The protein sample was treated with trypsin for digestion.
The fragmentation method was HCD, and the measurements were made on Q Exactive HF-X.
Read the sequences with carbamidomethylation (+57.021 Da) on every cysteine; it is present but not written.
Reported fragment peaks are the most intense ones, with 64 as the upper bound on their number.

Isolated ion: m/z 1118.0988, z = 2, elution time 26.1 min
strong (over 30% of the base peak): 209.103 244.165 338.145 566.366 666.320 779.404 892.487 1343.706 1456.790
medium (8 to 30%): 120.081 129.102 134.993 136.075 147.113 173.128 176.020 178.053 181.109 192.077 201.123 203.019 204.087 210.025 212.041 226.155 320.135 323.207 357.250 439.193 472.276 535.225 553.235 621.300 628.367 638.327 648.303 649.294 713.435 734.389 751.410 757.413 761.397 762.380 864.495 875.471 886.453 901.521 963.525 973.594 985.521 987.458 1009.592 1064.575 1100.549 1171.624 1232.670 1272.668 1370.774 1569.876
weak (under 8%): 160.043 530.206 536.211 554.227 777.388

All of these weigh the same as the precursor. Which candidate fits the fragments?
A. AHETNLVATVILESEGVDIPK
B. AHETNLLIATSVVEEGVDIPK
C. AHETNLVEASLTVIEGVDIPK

Option: B; peptide: AHETNLLIATSVVEEGVDIPK. In terms of matched b and y ions, the counts are 12 for A, 22 for B and 12 for C.

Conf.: 0.99
Annotation:
  244.165 y2+
  666.320 b6+
  209.103 b2+
  779.404 b7+
  338.145 b3+
  892.487 b8+
  1343.706 y13+
  1456.790 y14+
  553.235 b5+
  129.102 y1-H2O+
  226.155 y2-H2O+
  1272.668 y12+
  963.525 b9+
  1569.876 y15+
  628.367 y6+
  357.250 y3+
  638.327 a6+
  751.410 a7+
  762.380 b7-NH3+
  472.276 y4+
  147.113 y1+
  985.521 y9+
  439.193 b4+
  649.294 b6-NH3+
  886.453 y8+
  1171.624 y11+
  1064.575 b10+
  757.413 y7+
  535.225 b5-H2O+
  181.109 a2+
  1232.670 b12-H2O+
  761.397 b7-H2O+
  320.135 b3-H2O+
  864.495 a8+
  536.211 b5-NH3+